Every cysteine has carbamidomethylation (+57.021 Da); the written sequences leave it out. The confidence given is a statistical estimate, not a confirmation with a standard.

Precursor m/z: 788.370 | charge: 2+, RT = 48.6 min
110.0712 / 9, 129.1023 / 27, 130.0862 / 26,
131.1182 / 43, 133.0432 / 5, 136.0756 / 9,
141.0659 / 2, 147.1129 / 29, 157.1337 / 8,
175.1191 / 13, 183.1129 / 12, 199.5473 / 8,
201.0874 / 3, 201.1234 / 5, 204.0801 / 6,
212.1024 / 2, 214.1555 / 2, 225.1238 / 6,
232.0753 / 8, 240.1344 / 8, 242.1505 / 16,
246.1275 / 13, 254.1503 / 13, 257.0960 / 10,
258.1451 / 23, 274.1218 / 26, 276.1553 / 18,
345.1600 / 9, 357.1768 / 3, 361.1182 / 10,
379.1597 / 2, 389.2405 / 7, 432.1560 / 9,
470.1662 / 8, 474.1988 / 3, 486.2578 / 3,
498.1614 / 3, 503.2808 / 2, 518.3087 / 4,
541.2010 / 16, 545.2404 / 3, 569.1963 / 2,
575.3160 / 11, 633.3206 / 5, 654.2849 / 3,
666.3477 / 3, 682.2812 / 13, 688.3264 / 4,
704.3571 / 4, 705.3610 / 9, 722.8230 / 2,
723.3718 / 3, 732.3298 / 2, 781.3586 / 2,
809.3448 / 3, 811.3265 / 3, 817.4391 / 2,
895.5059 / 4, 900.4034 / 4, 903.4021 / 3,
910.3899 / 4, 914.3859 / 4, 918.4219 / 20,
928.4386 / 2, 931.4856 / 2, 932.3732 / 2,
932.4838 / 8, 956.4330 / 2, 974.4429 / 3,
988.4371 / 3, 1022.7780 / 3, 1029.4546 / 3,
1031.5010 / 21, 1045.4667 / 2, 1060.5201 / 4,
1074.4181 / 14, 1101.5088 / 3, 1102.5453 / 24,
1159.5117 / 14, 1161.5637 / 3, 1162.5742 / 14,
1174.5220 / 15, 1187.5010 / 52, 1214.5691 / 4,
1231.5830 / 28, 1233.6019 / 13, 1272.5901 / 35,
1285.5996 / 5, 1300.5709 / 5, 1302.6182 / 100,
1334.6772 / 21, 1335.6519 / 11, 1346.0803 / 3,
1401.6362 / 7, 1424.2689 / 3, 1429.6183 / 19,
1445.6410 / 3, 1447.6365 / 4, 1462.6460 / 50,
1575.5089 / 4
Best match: ICAEALETYNIEK + a sodium ion in place of a proton (+21.982 Da) (site open)
ID confidence: very likely, 90%
Also possible: none close
Measured neutral mass: 1574.725 Da
Marked peaks:
- y1-18, 129.1023
- y1-17, 130.0862
- C(cam) immonium, 133.0432
- Y immonium, 136.0756
- y1, 147.1129
- internal AE, 201.0874
- internal CA-28, 204.0801
- internal CA, 232.0753
- a2, 246.1275
- y2-18, 258.1451
- b2, 274.1218
- y2, 276.1553
- b3, 345.1600
- internal NIE, 357.1768
- internal CAE, 361.1182
- internal TYN, 379.1597
- y3, 389.2405
- internal CAEA, 432.1560
- b4, 474.1988
- y4-17, 486.2578
- y4, 503.2808
- b5, 545.2404
- y5, 666.3477
- y12-18^2, 722.8230
- b7, 809.3448
- y7-18, 900.4034
- b8, 910.3899
- y7, 918.4219
- y8, 1031.5010
- y9, 1102.5453
- a10, 1159.5117
- b10, 1187.5010
- y10-17, 1214.5691
- y10, 1231.5830
- a11, 1272.5901
- y11-17, 1285.5996
- b11, 1300.5709
- y11, 1302.6182
- a12, 1401.6362
- b12, 1429.6183
- y12-17, 1445.6410
- y12, 1462.6460

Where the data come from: Sample organism: Schistosoma mansoni. Peptides were produced with trypsin as the protease.